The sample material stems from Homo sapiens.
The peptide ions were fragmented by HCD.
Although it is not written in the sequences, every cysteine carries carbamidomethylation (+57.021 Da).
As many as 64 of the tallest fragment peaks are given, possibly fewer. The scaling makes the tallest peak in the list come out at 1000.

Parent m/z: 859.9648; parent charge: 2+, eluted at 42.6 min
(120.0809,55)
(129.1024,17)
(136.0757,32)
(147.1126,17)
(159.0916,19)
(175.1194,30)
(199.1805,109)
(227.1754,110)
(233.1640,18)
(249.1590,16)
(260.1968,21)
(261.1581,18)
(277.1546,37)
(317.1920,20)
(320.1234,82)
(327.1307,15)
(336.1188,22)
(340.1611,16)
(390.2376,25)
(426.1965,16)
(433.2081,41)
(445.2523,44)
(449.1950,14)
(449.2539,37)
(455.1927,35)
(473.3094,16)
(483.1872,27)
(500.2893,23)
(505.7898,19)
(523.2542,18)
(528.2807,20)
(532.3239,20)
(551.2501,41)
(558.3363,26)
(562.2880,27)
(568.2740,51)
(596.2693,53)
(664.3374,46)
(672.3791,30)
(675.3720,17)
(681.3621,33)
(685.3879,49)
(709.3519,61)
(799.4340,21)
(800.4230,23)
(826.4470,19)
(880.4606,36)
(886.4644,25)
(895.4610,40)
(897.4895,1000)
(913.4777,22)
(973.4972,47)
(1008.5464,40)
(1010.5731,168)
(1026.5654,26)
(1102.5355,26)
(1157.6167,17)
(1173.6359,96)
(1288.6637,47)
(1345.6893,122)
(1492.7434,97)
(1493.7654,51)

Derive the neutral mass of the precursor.
1717.915 Da, obtained as 2 × (m/z − 1.00728).

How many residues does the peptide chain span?
Residue count: 15.

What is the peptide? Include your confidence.
LLFGDYLPQNIQAAR
Estimated probability: 99%

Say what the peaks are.
897.4895 is y(8), 1010.5731 is y(9), 1345.6893 is y(12), 227.1754 is b(2), 199.1805 is a(2), 1492.7434 is y(13), 1173.6359 is y(10), 320.1234 is int. FGD, 709.3519 is b(6), 120.0809 is F immonium, 1288.6637 is y(11), 664.3374 is y(12)-H2O²⁺, 445.2523 is y(4), 433.2081 is int. LFGD, 277.1546 is int. YL, 449.2539 is y(8)²⁺, 880.4606 is y(8)-NH3, 681.3621 is a(6), 136.0757 is Y immonium, 175.1194 is y(1), 672.3791 is y(6), 483.1872 is int. FGDY, 558.3363 is y(5), 336.1188 is int. GDY, 528.2807 is b(5)-H2O, 317.1920 is y(3), 505.7898 is y(9)²⁺, 233.1640 is int. LF-CO, 261.1581 is int. LF, 340.1611 is int. PQN, 249.1590 is int. YL-CO

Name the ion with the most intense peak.
The annotation at m/z 897.4895 is y(8), which stands for the last 8 residues (PQNIQAAR), charge 1+.

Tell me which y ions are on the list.
y1, y3, y4, y5, y6, y8, y9, y10, y11, y12 and y13.

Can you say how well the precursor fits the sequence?
The m/z calculates to 859.9649, so the error is -0.1 ppm.